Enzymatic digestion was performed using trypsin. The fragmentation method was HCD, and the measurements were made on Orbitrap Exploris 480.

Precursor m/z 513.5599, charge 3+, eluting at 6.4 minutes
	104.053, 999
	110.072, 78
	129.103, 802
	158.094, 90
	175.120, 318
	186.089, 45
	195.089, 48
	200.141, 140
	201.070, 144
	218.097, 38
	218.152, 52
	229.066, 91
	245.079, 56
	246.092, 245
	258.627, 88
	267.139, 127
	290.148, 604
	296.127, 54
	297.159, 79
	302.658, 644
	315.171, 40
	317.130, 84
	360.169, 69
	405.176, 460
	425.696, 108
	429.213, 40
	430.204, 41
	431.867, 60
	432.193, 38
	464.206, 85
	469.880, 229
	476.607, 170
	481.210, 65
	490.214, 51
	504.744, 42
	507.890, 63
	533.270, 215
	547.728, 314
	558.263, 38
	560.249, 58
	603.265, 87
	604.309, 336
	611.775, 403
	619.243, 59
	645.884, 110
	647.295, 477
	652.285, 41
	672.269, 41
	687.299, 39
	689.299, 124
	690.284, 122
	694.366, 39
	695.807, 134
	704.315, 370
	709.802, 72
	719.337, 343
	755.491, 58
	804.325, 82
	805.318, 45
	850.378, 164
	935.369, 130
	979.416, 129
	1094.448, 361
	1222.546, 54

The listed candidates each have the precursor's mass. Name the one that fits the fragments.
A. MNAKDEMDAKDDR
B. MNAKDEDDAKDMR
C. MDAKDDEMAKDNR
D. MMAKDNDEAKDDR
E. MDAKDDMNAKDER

Choice A (MNAKDEMDAKDDR). Series b and y, matched ions: 24 for A, 16 for B, 3 for C, 10 for D and 2 for E.

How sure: 0.99
Peaks accounted for:
imm. M	104.053
y1-NH3	158.094
y1	175.120
internal NA	186.089
internal AK	200.141
a2	218.097
b2-NH3	229.066
internal DE	245.079
b2	246.092
y4-NH3^2	258.627
y4^2	267.139
y2	290.148
y5^2	302.658
b3	317.130
y6^2	360.169
y3	405.176
y7^2	425.696
internal NAKD	429.213
y11^3	431.867
y12^3	469.880
y8-H2O^2	481.210
y8^2	490.214
precursor-NH3^3	507.890
y4	533.270
y9^2	547.728
b5	560.249
y10-NH3^2	603.265
y5	604.309
y10^2	611.775
y11^2	647.295
b6-NH3	672.269
b6	689.299
y12-NH3^2	695.807
y12^2	704.315
y6	719.337
y7	850.378
b8	935.369
y8	979.416
y9	1094.448
y10	1222.546